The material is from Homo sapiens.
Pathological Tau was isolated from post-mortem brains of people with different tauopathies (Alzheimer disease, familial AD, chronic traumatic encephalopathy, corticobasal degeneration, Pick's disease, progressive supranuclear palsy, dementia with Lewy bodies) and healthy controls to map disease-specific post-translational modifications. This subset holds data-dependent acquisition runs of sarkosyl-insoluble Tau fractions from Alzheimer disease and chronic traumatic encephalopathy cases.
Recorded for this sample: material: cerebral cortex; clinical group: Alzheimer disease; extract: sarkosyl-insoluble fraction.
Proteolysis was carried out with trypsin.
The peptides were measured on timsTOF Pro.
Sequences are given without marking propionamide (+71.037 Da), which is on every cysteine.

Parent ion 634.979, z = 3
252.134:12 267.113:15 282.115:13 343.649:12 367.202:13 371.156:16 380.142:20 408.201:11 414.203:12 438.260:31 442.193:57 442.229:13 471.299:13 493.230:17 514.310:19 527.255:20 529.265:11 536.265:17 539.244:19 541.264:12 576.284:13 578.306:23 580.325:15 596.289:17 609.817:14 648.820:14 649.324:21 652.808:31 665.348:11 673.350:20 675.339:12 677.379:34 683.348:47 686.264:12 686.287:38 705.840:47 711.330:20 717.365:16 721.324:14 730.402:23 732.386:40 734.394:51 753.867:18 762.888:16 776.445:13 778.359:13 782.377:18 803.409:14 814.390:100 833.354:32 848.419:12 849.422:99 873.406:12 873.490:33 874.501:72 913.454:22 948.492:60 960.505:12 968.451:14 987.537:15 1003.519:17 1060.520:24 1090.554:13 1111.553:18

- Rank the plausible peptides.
  #1 TDYINANYVDGYNRPK - near certain

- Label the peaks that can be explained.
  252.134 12 none
267.113 15 none
282.115 13 none
343.649 12 none
367.202 13 none
371.156 16 none
380.142 20 b3
408.201 11 none
414.203 12 none
438.260 31 none
442.193 57 none
442.229 13 none
471.299 13 none
493.230 17 b4
514.310 19 y4
527.255 20 none
529.265 11 none
536.265 17 none
539.244 19 none
541.264 12 none
576.284 13 none
578.306 23 none
580.325 15 none
596.289 17 none
609.817 14 none
648.820 14 y11(2+)
649.324 21 y11(2+)+i
652.808 31 none
665.348 11 none
673.350 20 none
675.339 12 none
677.379 34 y5
683.348 47 none
686.264 12 none
686.287 38 none
705.840 47 y12(2+)
711.330 20 none
717.365 16 y6-NH3
721.324 14 none
730.402 23 none
732.386 40 none
734.394 51 y6
753.867 18 y13-NH3(2+)
762.888 16 none
776.445 13 none
778.359 13 none
782.377 18 none
803.409 14 none
814.390 100 none
833.354 32 none
848.419 12 none
849.422 99 y7
873.406 12 none
873.490 33 none
874.501 72 none
913.454 22 none
948.492 60 y8
960.505 12 none
968.451 14 none
987.537 15 none
1003.519 17 none
1060.520 24 none
1090.554 13 none
1111.553 18 y9

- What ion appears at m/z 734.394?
  The identity of the m/z 734.394 peak is y6: the last 6 residues (GYNRPK), charge 1+.

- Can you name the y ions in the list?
  y4, y5, y6, y7, y8, y9, y11 and y12.